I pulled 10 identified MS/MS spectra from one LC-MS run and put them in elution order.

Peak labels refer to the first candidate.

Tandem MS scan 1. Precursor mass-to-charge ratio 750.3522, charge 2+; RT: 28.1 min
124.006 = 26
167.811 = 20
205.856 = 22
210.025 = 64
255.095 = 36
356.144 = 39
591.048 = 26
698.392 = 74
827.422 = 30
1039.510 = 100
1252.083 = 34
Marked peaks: 698.392 -> y6, 827.422 -> y7 +E, 1039.510 -> y9 +PD, 255.095 -> b2-H2O, 356.144 -> b3-H2O
Candidate sequences: {"[Acetyl]-TETSPDEPSPNRK": "probable, 90%"}
Mods: acetylation on the N-terminus; Calculated monoisotopic mass: 1498.6900 Da

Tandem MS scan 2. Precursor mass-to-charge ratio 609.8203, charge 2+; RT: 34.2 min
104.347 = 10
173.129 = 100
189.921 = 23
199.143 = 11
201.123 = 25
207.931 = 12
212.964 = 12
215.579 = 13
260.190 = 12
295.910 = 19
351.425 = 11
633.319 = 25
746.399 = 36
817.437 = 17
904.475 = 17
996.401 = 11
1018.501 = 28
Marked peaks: 633.319 -> y7, 746.399 -> y8 +L, 817.437 -> y9 +A, 904.475 -> y10 +S, 1018.501 -> y11 +N, 201.123 -> b2 +TV, 173.129 -> a2
Candidate sequences: {"TVNSALSDAAAAK": "probable, 90%"}
Mods: none; Calculated monoisotopic mass: 1217.6252 Da

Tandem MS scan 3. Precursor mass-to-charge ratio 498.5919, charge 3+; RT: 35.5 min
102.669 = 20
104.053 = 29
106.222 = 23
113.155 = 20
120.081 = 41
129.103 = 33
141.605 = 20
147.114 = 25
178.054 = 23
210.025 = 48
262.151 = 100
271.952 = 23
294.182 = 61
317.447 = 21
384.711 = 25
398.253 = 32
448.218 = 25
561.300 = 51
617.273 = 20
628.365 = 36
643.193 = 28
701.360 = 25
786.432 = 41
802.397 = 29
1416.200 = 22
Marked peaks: 262.151 -> y2 +SR, 448.218 -> y4 +AD, 561.300 -> y5 +I, 398.253 -> b4, 628.365 -> b6 +VM, 786.432 -> b8 +TG, 701.360 -> y7-CH4SO, 384.711 -> b8-H2O++, 104.053 -> Imm-M
Candidate sequences: {"RIGAVMTGM[Oxidation]IADSR": "probable, 90%"}
Mods: oxidation on M9; Calculated monoisotopic mass: 1492.7490 Da

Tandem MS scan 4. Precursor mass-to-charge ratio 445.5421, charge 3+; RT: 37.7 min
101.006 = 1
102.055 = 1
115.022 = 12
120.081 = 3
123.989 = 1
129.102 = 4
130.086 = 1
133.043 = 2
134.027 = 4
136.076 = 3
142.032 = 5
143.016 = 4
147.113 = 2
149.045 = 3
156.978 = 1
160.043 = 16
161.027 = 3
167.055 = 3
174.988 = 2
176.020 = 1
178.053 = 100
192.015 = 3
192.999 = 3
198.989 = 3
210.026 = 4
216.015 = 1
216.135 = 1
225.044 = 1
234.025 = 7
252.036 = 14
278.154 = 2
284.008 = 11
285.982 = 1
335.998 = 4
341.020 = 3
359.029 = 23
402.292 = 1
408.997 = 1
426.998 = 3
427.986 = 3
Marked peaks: 147.113 -> y1 +K, 278.154 -> y2 +M, 216.135 -> b2 +SK, 129.102 -> y1-H2O, 130.086 -> y1-NH3, 102.055 -> Imm-E, 120.081 -> Imm-F, 133.043 -> Imm-C(cam), 136.076 -> Imm-Y
Candidate sequences: {"SKYFC[Carbamidomethyl]EEIMK": "probable, 90%"}
Mods: carbamidomethylation on C5; Calculated monoisotopic mass: 1333.6046 Da

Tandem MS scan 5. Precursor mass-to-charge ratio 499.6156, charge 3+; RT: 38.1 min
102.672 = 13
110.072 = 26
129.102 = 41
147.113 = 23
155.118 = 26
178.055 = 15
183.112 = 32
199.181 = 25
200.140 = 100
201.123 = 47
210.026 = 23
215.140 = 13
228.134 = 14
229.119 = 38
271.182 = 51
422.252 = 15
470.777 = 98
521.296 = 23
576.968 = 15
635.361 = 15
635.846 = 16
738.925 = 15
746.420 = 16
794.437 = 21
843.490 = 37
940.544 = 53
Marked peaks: 147.113 -> y1 +K, 843.490 -> y7, 422.252 -> y7++, 940.544 -> y8 +P, 470.777 -> y8++, 521.296 -> y9++ +T, 635.361 -> y11++ +DI, 228.134 -> b2 +NL, 129.102 -> y1-H2O, 200.140 -> a2, 201.123 -> internal LD-CO, 215.140 -> internal IT, 229.119 -> internal LD
Candidate sequences: {"NLDITPPKETLQK": "probable, 90%"}
Mods: none; Calculated monoisotopic mass: 1495.8246 Da

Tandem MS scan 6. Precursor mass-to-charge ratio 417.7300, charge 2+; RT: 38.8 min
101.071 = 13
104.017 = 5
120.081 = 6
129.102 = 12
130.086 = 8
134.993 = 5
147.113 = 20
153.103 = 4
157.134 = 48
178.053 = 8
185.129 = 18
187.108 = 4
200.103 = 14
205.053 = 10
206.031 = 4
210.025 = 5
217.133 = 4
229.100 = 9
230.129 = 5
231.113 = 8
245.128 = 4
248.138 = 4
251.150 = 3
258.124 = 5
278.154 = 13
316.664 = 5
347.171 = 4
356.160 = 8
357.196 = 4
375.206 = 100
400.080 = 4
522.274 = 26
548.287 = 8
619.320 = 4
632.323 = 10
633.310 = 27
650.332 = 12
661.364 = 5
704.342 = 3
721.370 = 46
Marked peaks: 147.113 -> y1 +K, 278.154 -> y2 +M, 375.206 -> y3 +P, 522.274 -> y4 +F, 650.332 -> y5 +Q, 721.370 -> y6 +A, 185.129 -> b2 +LA, 129.102 -> y1-H2O, 130.086 -> y1-NH3, 357.196 -> y3-H2O, 633.310 -> y5-NH3, 704.342 -> y6-NH3, 157.134 -> a2, 200.103 -> internal AQ, 217.133 -> internal FP-CO, 229.100 -> internal PM, 245.128 -> internal FP, 347.171 -> internal AQF, 101.071 -> Imm-Q, 120.081 -> Imm-F
Candidate sequences: {"LAQFPMK": "secure, 99%"}
Mods: none; Calculated monoisotopic mass: 833.4469 Da

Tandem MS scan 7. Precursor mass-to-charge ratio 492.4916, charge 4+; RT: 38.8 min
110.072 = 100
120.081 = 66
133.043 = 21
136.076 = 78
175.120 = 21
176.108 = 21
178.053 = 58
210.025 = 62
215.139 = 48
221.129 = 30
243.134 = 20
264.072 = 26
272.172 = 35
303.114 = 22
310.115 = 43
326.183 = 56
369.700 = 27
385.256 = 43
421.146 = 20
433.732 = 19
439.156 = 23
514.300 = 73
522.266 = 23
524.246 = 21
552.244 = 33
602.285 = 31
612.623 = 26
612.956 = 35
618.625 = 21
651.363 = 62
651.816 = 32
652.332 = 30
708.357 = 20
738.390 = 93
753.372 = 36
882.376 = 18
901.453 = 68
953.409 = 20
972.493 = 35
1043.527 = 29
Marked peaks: 175.120 -> y1 +R, 272.172 -> y2 +P, 385.256 -> y3 +L, 514.300 -> y4 +E, 651.363 -> y5 +H, 326.183 -> y5++, 738.390 -> y6 +S, 369.700 -> y6++, 901.453 -> y7 +Y, 972.493 -> y8 +A, 1043.527 -> y9 +A, 522.266 -> y9++, 602.285 -> y10++ +C[Carbamidomethyl], 651.816 -> y11++ +V, 708.357 -> y12++ +I, 618.625 -> y16+++, 243.134 -> b2 +IE, 552.244 -> b5 +GDH, 215.139 -> a2, 524.246 -> a5, 303.114 -> internal C[Carbamidomethyl]AA, 310.115 -> internal GDH, 439.156 -> internal EGDH, 110.072 -> Imm-H, 133.043 -> Imm-C(cam), 136.076 -> Imm-Y
Candidate sequences: {"IEGDHIVC[Carbamidomethyl]AAYSHELPR": "secure, 99%"}
Mods: carbamidomethylation on C8; Calculated monoisotopic mass: 1965.9367 Da

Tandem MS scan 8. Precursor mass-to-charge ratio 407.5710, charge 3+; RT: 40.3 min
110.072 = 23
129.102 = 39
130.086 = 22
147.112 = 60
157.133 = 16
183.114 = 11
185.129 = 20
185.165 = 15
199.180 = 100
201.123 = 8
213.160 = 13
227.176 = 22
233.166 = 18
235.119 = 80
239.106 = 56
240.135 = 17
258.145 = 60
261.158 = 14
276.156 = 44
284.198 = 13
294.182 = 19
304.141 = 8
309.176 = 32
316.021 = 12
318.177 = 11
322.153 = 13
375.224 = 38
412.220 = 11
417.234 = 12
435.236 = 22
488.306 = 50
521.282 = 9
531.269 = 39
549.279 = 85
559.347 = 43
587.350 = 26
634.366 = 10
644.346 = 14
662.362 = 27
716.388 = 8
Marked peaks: 147.112 -> y1 +K, 276.156 -> y2 +E, 375.224 -> y3 +V, 488.306 -> y4 +L, 559.347 -> y5 +A, 235.119 -> b2 +HP, 322.153 -> b3 +S, 435.236 -> b4 +L, 549.279 -> b5 +N, 662.362 -> b6 +I, 129.102 -> y1-H2O, 130.086 -> y1-NH3, 258.145 -> y2-H2O, 304.141 -> b3-H2O, 531.269 -> b5-H2O, 644.346 -> b6-H2O, 521.282 -> a5, 634.366 -> a6, 157.133 -> internal IA-CO, 183.114 -> internal SL-H2O, 185.129 -> internal IA, 185.165 -> internal LV-CO, 201.123 -> internal SL, 213.160 -> internal LV, 284.198 -> internal ALV, 412.220 -> internal PSLN, 110.072 -> Imm-H
Candidate sequences: {"HPSLNIALVEK": "secure, 99%"}
Mods: none; Calculated monoisotopic mass: 1219.6925 Da

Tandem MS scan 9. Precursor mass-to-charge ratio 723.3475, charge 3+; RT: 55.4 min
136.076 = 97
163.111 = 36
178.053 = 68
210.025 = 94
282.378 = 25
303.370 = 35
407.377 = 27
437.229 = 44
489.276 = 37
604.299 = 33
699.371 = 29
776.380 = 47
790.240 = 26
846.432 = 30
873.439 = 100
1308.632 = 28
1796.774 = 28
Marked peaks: 489.276 -> y5, 604.299 -> y6 +D, 776.380 -> y8 +TA, 873.439 -> y9 +P, 437.229 -> y9++, 699.371 -> b6, 846.432 -> b7 +F, 136.076 -> Imm-Y
Candidate sequences: {"LPELM[Oxidation]VFGNDYPTADGTGVR": "probable, 90%"}
Mods: oxidation on M5; Calculated monoisotopic mass: 2167.0256 Da

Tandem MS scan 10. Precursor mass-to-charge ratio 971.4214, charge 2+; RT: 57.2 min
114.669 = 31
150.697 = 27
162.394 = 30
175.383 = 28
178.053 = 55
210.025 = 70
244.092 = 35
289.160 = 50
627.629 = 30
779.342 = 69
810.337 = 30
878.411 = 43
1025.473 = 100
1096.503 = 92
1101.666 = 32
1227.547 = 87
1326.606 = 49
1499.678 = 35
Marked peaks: 289.160 -> y2 +NR, 779.342 -> y6, 878.411 -> y7 +V, 1025.473 -> y8 +F, 1096.503 -> y9 +A, 1227.547 -> y10 +M, 1326.606 -> y11 +V, 244.092 -> internal DQ
Candidate sequences: {"AEDQGDVMAFVFNNDNR": "probable, 90%"}
Mods: none; Calculated monoisotopic mass: 1940.8323 Da

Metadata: The proteins underwent trypsin digestion. Instrument: Q Exactive; fragmentation: HCD.